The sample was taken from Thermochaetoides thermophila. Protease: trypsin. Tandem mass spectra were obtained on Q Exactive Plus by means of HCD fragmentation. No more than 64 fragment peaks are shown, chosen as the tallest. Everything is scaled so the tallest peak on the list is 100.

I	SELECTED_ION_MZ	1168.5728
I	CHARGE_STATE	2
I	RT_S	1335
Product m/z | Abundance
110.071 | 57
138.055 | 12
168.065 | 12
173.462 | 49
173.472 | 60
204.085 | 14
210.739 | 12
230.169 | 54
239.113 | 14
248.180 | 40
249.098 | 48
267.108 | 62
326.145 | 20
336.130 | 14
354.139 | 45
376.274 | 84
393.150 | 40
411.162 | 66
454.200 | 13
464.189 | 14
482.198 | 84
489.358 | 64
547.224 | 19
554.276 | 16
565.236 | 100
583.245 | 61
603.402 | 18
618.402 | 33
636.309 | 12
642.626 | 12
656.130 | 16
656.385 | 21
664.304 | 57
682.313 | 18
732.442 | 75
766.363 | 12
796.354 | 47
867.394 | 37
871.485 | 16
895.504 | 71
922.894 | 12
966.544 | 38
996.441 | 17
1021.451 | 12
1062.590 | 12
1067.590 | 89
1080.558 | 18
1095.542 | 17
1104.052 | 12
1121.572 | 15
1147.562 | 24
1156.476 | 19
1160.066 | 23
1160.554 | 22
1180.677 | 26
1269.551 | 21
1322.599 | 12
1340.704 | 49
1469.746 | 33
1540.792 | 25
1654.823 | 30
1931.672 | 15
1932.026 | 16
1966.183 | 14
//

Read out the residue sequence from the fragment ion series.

Precursor: m/z 1168.5728; charge: 2+; neutral mass: 2335.131 Da.

y ladder as read from the C-terminus, with water plus a proton (19.018) as the base:
y1 376.274: +357.256 = K(+229.16)
y2 489.358: +113.084 = L/I
y3 618.402: +129.044 = E
y4 732.442: +114.040 = N
y5 895.504: +163.062 = Y
y6 966.544: +71.040 = A
y7 1067.590: +101.046 = T
y8 1180.677: +113.087 = L/I
y9 1340.704: +160.027 = C(+57.02)
y10 1469.746: +129.042 = E
y11 1540.792: +71.046 = A
y12 1654.823: +114.031 = N
What remains between the final y ion and the whole peptide (MH+)? 681.32 = a gap of unknown composition

b fragments, read from the N-terminus, starting with one proton (1.007):
b2 267.108: +266.101 = a gap (could be E + H, in either order)
b3 354.139: +87.031 = S
b4 411.162: +57.023 = G
b5 482.198: +71.036 = A
b6 583.245: +101.047 = T
b7 682.313: +99.068 = V
b8 796.354: +114.041 = N
b9 867.394: +71.040 = A
b10 996.441: +129.047 = E
b11 1156.476: +160.035 = C(+57.02)
b12 1269.551: +113.075 = L/I

That gives <gap 266.101>SGATVNAEC(cam)LTAYNELK(tmt); these steps do not settle the rest. L is written for L/I.

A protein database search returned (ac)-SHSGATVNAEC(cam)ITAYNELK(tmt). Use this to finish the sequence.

Gap 266.101 -> (ac)-SH (266.102)
Whole peptide: calculated 2335.132 Da, measured 2335.131.

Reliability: almost certain, 99%
Interpreted peaks:
  565.24 b(6)-H2O
  1067.59 y(7)
  376.27 y(1)
  482.20 b(5)
  732.44 y(4)
  895.50 y(5)
  411.16 b(4)
  489.36 y(2)
  267.11 b(2)
  583.25 b(6)
  110.07 immonium H
  664.30 b(7)-H2O
  230.17 whole tag
  1340.70 y(9)
  249.10 b(2)-H2O
  796.35 b(8)
  354.14 b(3)
  393.15 b(4)-H2O
  966.54 y(6)
  867.39 b(9)
  618.40 y(3)
  1469.75 y(10)
  1654.82 y(12)
  1180.68 y(8)
  1540.79 y(11)
  1160.07 precursor-NH3^2
  1269.55 b(12)
  326.15 a(3)
  1156.48 b(11)
  682.31 b(7)
  996.44 b(10)
  1095.54 y(18)-NH3^2
  464.19 b(5)-H2O
  336.13 b(3)-H2O
  239.11 a(2)
  454.20 a(5)
  1104.05 y(18)^2